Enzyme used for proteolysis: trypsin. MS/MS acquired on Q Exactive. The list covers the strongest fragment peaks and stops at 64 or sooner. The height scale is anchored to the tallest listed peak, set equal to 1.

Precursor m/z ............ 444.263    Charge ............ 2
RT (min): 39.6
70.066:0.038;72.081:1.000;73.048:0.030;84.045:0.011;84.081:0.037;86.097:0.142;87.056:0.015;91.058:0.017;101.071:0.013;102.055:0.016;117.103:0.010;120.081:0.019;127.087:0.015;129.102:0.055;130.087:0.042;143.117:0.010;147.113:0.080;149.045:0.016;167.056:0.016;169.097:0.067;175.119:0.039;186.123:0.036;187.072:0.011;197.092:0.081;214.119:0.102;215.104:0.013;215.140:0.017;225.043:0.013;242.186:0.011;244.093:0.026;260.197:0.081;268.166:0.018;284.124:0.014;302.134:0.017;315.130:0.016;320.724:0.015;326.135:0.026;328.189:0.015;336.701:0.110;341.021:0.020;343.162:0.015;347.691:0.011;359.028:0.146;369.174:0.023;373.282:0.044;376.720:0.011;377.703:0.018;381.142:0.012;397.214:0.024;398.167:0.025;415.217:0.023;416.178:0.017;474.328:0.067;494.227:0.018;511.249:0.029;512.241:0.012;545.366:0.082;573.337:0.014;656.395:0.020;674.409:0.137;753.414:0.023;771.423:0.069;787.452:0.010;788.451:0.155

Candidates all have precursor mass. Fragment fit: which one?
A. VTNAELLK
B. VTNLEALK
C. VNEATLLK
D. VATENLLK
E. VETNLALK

Which one? C, VNEATLLK. Per candidate, the matched b and y ions number 4 for A, 3 for B, 9 for C, 4 for D and 3 for E.

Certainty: 0.99
Assigned peaks:
- Imm-V, 72.08
- y7+, 788.45
- Imm-L/I, 86.10
- y6+, 674.41
- b2+, 214.12
- y5+, 545.37
- b2-NH3+, 197.09
- y2+, 260.20
- y1+, 147.11
- y7-NH3+, 771.42
- y4+, 474.33
- y1-H2O+, 129.10
- y3+, 373.28
- y1-NH3+, 130.09
- Imm-K-NH3, 84.08
- a2+, 186.12
- b3-NH3+, 326.14
- internal-NE, 244.09
- internal-EATL, 415.22
- y6-H2O+, 656.40
- internal-TL, 215.14
- internal-EAT, 302.13
- internal-NEAT, 416.18
- Imm-E, 102.06
- internal-NEA, 315.13
- Imm-N, 87.06
- b3+, 343.16
- internal-EAT-H2O, 284.12
- Imm-E-H2O, 84.05
- y2-H2O+, 242.19